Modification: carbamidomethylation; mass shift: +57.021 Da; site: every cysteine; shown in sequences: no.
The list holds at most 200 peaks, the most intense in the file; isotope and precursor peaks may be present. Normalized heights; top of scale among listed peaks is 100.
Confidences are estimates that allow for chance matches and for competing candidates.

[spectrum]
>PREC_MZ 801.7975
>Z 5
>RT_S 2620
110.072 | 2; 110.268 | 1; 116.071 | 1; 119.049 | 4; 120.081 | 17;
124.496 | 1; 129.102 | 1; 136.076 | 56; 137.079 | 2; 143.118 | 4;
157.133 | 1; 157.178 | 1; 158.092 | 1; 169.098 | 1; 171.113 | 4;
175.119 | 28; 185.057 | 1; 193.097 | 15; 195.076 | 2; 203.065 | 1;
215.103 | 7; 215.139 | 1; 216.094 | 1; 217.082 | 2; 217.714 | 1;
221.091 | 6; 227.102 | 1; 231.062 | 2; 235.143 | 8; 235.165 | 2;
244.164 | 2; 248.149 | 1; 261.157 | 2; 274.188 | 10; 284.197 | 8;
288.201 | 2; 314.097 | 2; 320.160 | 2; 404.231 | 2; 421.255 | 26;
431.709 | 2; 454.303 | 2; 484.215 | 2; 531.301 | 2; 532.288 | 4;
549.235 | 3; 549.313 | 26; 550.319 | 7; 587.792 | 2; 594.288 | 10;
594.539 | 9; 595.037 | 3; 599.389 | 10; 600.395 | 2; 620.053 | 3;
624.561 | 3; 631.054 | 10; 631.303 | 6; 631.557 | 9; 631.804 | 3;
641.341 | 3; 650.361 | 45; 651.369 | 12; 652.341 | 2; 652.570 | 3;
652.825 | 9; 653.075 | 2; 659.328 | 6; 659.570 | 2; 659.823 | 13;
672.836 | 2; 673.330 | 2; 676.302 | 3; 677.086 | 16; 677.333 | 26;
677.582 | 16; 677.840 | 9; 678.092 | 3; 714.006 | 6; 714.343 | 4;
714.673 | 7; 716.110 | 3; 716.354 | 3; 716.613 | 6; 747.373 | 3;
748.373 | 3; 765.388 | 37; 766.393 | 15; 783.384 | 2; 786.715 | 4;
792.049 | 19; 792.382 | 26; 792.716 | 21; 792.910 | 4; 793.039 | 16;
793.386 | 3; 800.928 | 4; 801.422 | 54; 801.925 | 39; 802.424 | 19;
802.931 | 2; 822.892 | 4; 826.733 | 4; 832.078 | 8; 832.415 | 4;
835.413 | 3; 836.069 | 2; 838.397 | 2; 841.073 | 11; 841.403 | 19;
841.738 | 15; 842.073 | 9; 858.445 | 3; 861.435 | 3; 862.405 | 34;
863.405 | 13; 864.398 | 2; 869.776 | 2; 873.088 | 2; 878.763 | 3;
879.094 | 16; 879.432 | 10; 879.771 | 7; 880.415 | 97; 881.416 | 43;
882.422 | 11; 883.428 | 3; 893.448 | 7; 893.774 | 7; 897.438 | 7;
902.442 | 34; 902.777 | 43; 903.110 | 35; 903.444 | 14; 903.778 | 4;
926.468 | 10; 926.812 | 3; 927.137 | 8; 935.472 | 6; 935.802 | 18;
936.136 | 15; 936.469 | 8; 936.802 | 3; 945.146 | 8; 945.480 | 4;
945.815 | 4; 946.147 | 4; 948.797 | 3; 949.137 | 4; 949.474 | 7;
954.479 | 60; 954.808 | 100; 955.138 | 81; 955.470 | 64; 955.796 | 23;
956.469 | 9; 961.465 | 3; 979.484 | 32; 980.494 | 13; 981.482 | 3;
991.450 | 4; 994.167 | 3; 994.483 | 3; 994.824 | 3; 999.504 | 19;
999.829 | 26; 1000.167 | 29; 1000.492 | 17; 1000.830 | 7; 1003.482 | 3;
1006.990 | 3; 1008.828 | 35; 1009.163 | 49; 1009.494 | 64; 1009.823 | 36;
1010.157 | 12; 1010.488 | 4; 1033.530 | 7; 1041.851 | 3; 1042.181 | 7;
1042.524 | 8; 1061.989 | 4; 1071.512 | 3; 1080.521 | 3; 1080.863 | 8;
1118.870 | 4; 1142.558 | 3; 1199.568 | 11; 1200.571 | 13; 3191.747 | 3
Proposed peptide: [+43.0058]-GSHSMRYFSTSVSRPGRGEPRFIAVGYVDDTQFVR
Match probability: 0.90
Precursor error: +0.3 ppm
Share of listed intensity explained: 28%
Order taken from the database: G1-P15, G16-E19, P20-V25, G26-Y27
Ion assignments:
mz,ion
110.072,immonium H
120.081,immonium F
136.076,immonium Y
137.079,immonium Y iso1
143.118,int AV-CO
158.092,y1-NH3
171.113,int AV
175.119,y1
193.097,int GY-CO
203.065,int DD-CO
215.103,int VD
217.082,int DT
221.091,int GY
227.102,int EP
231.062,int DD
261.157,int FI
274.188,y2
284.197,int IAV
320.160,int VGY
404.231,y3-NH3
421.255,y3
431.709,y7-H2O++
531.301,y4-H2O
532.288,y4-NH3
549.313,y4
550.319,y4 iso1
650.361,y5
651.369,y5 iso1
747.373,y6-H2O
765.388,y6
766.393,y6 iso1
862.405,b15++
880.415,y7
881.416,y7 iso1
882.422,y7 iso2
883.428,y7 iso3
961.465,y8-H2O
979.484,y8
980.494,y8 iso1
1061.989,b19++
1080.863,b29+++
1199.568,y10
1200.571,y10 iso1

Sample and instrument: Sampled organism(s): Homo sapiens. The experiment used HCD for fragmentation.